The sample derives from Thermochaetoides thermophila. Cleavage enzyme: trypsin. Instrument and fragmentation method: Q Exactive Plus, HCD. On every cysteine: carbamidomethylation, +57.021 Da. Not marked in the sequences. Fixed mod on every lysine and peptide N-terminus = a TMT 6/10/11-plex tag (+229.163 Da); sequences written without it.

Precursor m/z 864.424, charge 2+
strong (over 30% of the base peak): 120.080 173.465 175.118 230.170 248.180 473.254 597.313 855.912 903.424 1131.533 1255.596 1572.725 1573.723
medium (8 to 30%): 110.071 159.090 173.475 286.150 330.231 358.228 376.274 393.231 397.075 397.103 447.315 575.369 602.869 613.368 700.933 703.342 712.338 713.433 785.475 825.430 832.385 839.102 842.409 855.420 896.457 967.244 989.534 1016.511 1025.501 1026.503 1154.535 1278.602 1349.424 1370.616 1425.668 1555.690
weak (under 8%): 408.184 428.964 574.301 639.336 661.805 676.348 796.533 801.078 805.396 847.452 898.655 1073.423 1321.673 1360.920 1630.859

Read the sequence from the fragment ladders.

In neutral form, the 2+ precursor at m/z 864.424 has a mass of 1726.833 Da.

y series, reading in from the C-terminus, initial value water plus a proton (19.018):
y1 175.118: +156.100 = R
y? 597.313: +422.195 = an unresolved gap
y? 712.338: +115.025 = D
y? 825.430: +113.092 = L/I
y? 896.457: +71.027 = A
y? 1025.501: +129.044 = E
y? 1154.535: +129.034 = a mass that would fit E
y? 1255.596: +101.061 = T
y? 1370.616: +115.020 = D
Intact peptide (MH+) less the final y ion: 357.22 = Q with the terminal +229.16

Reading the b ions from the N-terminus, with a proton (1.007) as the start:
b1 358.228: +357.221 = Q with the terminal +229.16
b2 473.254: +115.026 = D
b3 574.301: +101.047 = T
b4 703.342: +129.041 = a mass that would fit E
b5 832.385: +129.043 = E
b6 903.424: +71.039 = A
b7 1016.511: +113.087 = L/I
b8 1131.533: +115.022 = D
b9 1278.602: +147.069 = F
b10 1425.668: +147.066 = F
Subtracting water and the last b ion from MH+: 284.16 = a gap that may be Q + R (this step gives no order)

Given the precursor mass, the b ion at 1425.668 and the y ion at 175.118 break bonds that are 128.06 apart: Q

Putting the steps together: QDT[gap 129.041]EALDFFQR. This is not a full sequence. L = Leu or Ile.

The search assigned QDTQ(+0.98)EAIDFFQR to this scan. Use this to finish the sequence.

129.041: Q(+0.98), 129.043 by calculation
Its calculated mass is 1726.837 Da, and the precursor gives 1726.833.

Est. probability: 99%
What each peak is: 120.08 imm F, 175.12 y1, 230.17 whole tag, 286.15 y2-NH3, 330.23 a1, 358.23 b1, 473.25 b2, 574.30 b3, 597.31 y4, 703.34 b4, 712.34 y5, 825.43 y6, 832.39 b5, 855.42 precursor-H2O²⁺, 855.91 precursor-NH3²⁺, 896.46 y7, 903.42 b6, 1016.51 b7, 1025.50 y8, 1131.53 b8, 1154.54 y9, 1255.60 y10, 1278.60 b9, 1370.62 y11, 1425.67 b10